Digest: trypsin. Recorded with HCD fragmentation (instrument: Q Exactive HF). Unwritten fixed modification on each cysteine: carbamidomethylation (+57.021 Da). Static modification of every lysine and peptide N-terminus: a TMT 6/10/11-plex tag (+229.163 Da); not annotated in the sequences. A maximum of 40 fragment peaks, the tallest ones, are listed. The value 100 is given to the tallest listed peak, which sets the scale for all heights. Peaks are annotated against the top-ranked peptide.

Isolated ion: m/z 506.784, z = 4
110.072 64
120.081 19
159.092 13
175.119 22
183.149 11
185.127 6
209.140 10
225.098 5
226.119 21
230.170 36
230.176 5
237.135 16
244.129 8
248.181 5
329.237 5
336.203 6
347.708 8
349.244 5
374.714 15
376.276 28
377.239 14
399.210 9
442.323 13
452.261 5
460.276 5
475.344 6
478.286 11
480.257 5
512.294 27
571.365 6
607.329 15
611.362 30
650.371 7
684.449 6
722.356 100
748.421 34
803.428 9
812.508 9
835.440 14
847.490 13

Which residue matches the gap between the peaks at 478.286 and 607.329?
The gap amounts to 129.043; the matching residue is glutamate (E) at residue mass 129.043.

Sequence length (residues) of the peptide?
The peptide has 16 residues.

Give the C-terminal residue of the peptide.
R, arginine.

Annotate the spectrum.
- y1 +R, 175.12
- y3 +SH, 399.21
- y4 +L, 512.29
- y5 +V, 611.36
- y6 +H, 748.42
- y6++, 374.71
- y7 +V, 847.49
- b1 +F, 377.24
- b2 +T, 478.29
- b3 +E, 607.33
- b4 +D, 722.36
- b5 +L, 835.44
- b2-H2O, 460.28
- a1, 349.24
- int(VH-CO), 209.14
- int(SH), 225.10
- int(VGS-H2O), 226.12
- int(VH), 237.14
- int(VGS), 244.13
- int(VVH), 336.20
- imm(H), 110.07
- imm(F), 120.08
- intact tag, 230.17

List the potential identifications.
1) FTEDLVGSVVHVLSHR: confident

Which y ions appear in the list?
y1, y3, y4, y5, y6 and y7.

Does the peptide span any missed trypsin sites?
It has none.

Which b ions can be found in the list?
b1, b2, b3, b4 and b5.

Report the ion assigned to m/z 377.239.
m/z 377.239 is assigned as b1, that is, the first residue (F), charge 1+.